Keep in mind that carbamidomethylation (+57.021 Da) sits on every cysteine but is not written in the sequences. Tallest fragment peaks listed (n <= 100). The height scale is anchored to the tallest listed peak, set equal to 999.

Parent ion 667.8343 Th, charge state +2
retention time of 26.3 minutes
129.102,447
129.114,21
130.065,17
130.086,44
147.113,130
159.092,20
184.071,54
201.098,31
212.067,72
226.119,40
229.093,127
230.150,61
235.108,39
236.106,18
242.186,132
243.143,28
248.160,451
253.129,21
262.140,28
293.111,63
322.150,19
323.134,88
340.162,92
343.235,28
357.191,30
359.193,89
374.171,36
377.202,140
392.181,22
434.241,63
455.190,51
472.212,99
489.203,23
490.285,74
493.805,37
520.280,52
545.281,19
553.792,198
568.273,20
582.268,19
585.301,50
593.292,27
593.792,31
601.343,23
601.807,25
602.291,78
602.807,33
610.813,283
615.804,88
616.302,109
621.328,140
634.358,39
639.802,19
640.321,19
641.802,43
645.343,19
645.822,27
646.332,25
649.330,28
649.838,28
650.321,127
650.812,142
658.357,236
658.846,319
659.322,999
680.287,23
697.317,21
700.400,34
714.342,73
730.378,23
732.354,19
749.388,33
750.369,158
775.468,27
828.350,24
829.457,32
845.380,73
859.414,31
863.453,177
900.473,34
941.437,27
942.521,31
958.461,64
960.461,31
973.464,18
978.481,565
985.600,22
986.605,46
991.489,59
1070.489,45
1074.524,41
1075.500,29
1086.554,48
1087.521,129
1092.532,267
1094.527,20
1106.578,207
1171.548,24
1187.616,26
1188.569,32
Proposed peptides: {"NNKDLEMIETK": "confident, 99%"}
PTMs: none
Error: -0.5 ppm
Intensity explained: 62%
Bond coverage: 10 of 10
Measured neutral mass: 1333.654 Da
Residues the ladder does not order: none
Peak labels:
ion	m/z
y1	147.113
y2	248.160
y3	377.202
y4	490.285
y5	621.328
y6	750.369
y7	863.453
y8	978.481
y9	1106.578
y9^2	553.792
y10^2	610.813
b2	229.093
b3	357.191
b4	472.212
b5	585.301
b6	714.342
b7	845.380
b8	958.461
y1-H2O	129.102
y1-NH3	130.086
y2-H2O	230.150
y3-H2O	359.193
y6-H2O	732.354
y8-H2O	960.461
y9-NH3^2	545.281
y10-H2O^2	601.807
b2-NH3	212.067
b3-NH3	340.162
b4-NH3	455.190
b5-NH3	568.273
b6-NH3	697.317
b7-NH3	828.350
b8-NH3	941.437
b9-NH3	1070.489
a2	201.098
prec-NH3^2	659.322
int(NK)	243.143
int(LEM)	374.171
int(DLEM)	489.203
Looks chimeric with: LKTNQDSLWTK/2 at m/z 667.36, with b2 242.186, b3 343.235, y3 434.241, y5 634.358, y6 749.388, b8 900.473, y8 991.489, b9 1086.554, y9 1092.532

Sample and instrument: Fragmented by HCD. Origin: chemical peptide synthesis.